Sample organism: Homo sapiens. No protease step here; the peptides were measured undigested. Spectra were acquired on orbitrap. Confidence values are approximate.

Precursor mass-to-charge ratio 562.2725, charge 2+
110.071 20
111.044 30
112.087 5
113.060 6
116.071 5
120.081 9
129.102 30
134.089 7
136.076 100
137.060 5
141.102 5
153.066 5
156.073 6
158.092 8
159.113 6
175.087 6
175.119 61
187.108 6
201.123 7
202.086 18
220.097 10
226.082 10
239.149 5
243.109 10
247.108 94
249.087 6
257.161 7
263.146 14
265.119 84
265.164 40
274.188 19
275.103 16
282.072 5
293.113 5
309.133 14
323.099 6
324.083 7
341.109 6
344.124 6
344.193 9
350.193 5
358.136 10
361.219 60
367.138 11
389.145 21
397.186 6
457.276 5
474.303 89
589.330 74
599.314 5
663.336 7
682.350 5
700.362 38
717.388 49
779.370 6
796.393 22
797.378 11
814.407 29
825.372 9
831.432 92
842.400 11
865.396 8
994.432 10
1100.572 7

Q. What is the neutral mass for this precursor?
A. Take the m/z, subtract 1.00728, multiply what remains by 2, and you get 1122.530 Da.

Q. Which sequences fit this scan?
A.
  EYNQDLSVR, 99%

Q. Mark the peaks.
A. 112.09 = imm R-NH3; 136.08 = imm Y; 158.09 = y(1)-NH3; 159.11 = SV-CO internal; 175.12 = y(1); 187.11 = SV internal; 201.12 = LS internal; 243.11 = NQ internal; 257.16 = y(2)-NH3; 265.12 = a(2); 274.19 = y(2); 275.10 = b(2)-H2O; 293.11 = b(2); 344.19 = y(3)-NH3; 350.19 = y(6)-H2O++; 358.14 = NQD internal; 361.22 = y(3); 389.15 = b(3)-H2O; 457.28 = y(4)-NH3; 474.30 = y(4); 589.33 = y(5); 700.36 = y(6)-NH3; 717.39 = y(6); 814.41 = y(7)-NH3; 831.43 = y(7)